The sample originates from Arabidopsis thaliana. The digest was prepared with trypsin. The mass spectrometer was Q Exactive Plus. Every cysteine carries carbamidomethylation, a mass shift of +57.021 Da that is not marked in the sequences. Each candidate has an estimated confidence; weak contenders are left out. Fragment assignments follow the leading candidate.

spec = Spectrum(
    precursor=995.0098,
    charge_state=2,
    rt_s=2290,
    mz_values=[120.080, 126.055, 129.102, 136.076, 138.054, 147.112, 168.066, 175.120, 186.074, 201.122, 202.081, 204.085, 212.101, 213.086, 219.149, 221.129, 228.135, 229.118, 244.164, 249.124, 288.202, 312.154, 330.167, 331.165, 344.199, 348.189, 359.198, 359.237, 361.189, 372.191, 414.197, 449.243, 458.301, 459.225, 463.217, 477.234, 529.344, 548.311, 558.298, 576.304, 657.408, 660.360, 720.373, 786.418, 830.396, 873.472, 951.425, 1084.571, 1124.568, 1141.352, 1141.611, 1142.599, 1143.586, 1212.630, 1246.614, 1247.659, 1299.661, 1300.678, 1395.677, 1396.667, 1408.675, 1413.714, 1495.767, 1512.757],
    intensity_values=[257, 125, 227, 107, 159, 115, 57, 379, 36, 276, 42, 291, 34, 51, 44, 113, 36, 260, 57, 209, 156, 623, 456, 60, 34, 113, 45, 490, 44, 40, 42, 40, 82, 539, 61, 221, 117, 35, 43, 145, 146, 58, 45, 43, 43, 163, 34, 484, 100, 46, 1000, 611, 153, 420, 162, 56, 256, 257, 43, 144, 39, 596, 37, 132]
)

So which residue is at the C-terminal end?
Arginine, i.e. R.

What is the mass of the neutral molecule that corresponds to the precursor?
Neutral mass: 1988.005 Da; formula: (m/z − 1.00728) × 2.

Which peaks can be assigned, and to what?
{"175.12": "y(1)", "288.20": "y(2)", "359.24": "y(3)", "458.30": "y(4)", "529.34": "y(5)", "657.41": "y(6)", "873.47": "y(8)", "1084.57": "y(10)", "1141.61": "y(11)", "1212.63": "y(12)", "1299.66": "y(13)", "1413.71": "y(14)", "1512.76": "y(15)", "229.12": "b(2)", "330.17": "b(3)", "477.23": "b(4)", "576.30": "b(5)", "1124.57": "y(11)-NH3", "1395.68": "y(14)-H2O", "1396.67": "y(14)-NH3", "1495.77": "y(15)-NH3", "312.15": "b(3)-H2O", "459.23": "b(4)-H2O", "558.30": "b(5)-H2O", "830.40": "b(8)-H2O", "201.12": "a(2)", "202.08": "internal-NS", "212.10": "internal-PN", "221.13": "internal-TF-CO", "249.12": "internal-TF", "348.19": "internal-TFV", "361.19": "internal-FVN", "120.08": "Imm-F"}

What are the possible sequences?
{"DITFVNSAGPNSEQAVALR": "almost certain, 99%"}

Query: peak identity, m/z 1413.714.
Identity of m/z 1413.714: y(14) - the last 14 residues (NSAGPNSEQAVALR), charge 1+.

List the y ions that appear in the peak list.
y1, y2, y3, y4, y5, y6, y8, y10, y11, y12, y13, y14 and y15.

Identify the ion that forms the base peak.
That's y(11) at m/z 1141.611, in other words the last 11 residues (GPNSEQAVALR), charge 1+.

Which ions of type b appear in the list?
b2, b3, b4 and b5.